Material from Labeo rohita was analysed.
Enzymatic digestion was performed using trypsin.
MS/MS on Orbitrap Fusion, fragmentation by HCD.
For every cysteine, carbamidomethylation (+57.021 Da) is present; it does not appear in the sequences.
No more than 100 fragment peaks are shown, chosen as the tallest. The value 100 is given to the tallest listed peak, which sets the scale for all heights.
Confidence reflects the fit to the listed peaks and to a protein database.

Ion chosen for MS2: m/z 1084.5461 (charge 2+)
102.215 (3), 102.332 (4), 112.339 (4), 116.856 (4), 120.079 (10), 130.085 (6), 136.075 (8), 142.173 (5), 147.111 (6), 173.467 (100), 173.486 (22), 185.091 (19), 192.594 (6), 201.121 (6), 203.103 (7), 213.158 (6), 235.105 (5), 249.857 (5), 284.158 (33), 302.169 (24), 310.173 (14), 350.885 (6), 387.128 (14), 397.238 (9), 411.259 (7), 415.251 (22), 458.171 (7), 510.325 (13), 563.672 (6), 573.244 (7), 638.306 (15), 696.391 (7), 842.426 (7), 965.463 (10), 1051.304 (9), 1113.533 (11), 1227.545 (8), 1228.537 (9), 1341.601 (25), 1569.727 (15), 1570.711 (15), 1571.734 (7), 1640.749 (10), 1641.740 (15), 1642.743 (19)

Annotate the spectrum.
147.111	y(1) +K
310.173	y(2) +Y
638.306	y(5) +NDV
965.463	y(8) +NNV
1227.545	y(10) +DF
1341.601	y(11) +N
1569.727	y(13) +DI
1640.749	y(14) +A
203.103	b(2) +TT
302.169	b(3) +V
415.251	b(4) +L
130.085	y(1)-NH3
185.091	b(2)-H2O
284.158	b(3)-H2O
397.238	b(4)-H2O
510.325	b(5)-H2O
696.391	b(7)-H2O
201.121	internal TV
213.158	internal VL
120.079	Imm-F
136.075	Imm-Y
1228.537	y(10) 13C
1641.740	y(14) 13C
1642.743	y(14) 13C2

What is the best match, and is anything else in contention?
TTVLLADINDFNNVNDVYK (99%)

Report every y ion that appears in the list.
y1, y2, y5, y8, y10, y11, y13 and y14.

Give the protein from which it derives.
2-iminobutanoate/2-iminopropanoate deaminase (ROHU_006802, A0A498MVR4), residues 78 to 96; number of other genes with the same peptide: 1.

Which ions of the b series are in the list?
b2, b3 and b4.